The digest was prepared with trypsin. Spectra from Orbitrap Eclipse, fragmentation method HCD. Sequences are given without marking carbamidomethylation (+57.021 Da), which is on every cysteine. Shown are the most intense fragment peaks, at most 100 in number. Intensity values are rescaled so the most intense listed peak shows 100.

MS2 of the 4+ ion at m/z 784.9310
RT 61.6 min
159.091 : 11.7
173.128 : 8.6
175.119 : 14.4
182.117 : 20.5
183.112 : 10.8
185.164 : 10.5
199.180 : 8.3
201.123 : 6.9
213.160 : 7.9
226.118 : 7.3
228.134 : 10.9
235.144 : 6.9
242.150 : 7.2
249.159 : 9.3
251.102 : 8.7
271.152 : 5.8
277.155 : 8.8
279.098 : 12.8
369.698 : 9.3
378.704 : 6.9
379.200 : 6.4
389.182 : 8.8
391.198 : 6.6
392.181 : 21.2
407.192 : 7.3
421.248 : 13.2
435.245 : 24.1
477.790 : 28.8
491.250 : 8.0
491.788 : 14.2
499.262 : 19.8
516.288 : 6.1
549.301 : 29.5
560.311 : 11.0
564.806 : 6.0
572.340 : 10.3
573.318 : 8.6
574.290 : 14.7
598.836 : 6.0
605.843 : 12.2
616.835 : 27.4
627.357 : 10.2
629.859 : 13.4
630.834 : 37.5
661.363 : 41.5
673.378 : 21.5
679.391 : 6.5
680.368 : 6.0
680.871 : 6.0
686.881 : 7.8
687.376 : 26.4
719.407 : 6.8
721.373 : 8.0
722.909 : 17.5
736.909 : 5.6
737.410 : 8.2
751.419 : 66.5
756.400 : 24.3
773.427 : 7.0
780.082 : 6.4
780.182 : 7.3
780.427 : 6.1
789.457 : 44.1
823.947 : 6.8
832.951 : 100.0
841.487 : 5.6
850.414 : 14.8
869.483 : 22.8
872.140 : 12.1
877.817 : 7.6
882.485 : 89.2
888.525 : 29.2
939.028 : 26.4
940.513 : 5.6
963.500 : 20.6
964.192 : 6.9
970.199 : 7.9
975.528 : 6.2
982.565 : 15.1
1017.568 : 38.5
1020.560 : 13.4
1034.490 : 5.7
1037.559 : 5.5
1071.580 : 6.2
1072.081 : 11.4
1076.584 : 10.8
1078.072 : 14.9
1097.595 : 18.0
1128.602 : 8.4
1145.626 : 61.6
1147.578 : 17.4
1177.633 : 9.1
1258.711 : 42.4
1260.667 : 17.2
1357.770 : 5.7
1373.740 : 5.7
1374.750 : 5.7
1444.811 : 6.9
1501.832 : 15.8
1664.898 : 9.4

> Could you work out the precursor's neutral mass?
The m/z less the proton mass (1.00728), all multiplied by 4, is 3135.695 Da.

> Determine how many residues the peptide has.
Its length is 27 residues.

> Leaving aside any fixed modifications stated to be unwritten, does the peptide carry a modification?
Modifications to report: none.

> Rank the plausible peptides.
1. NRLDKELIDYIVYGSVIQEVKTSNIAR	0.99

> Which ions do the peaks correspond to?
mz,ion
175.119,y1
185.164,int. IV-CO
213.160,int. IV
228.134,int. NI
242.150,int. IQ
249.159,int. YI-CO
251.102,int. DY-CO
271.152,b2
277.155,int. YI
279.098,int. DY
369.698,b6-H2O^2+
378.704,b6^2+
392.181,int. IDY
407.192,int. VYGS
435.245,b7^2+
491.250,int. DYIV
491.788,b8^2+
499.262,b4
549.301,b9^2+
560.311,y5
564.806,y10-NH3^2+
573.318,y10^2+
627.357,b5
629.859,y11^2+
630.834,b10^2+
661.363,y6
679.391,y12^2+
687.376,b11^2+
722.909,y13^2+
736.909,b12^2+
737.410,b12^2+ M+1
751.419,y14^2+
756.400,b6
780.427,precursor-H2O^4+
789.457,y7
823.947,y15-H2O^2+
832.951,y15^2+
841.487,a7
869.483,b7
882.485,y16^2+
888.525,y8
939.028,y17^2+
982.565,b8
1017.568,y9
1020.560,y18^2+
1078.072,y19^2+
1097.595,b9
1128.602,y10-NH3
1145.626,y10
1258.711,y11
1260.667,b10
1357.770,y12
1373.740,b11
1374.750,b11 M+1
1444.811,y13
1501.832,y14
1664.898,y15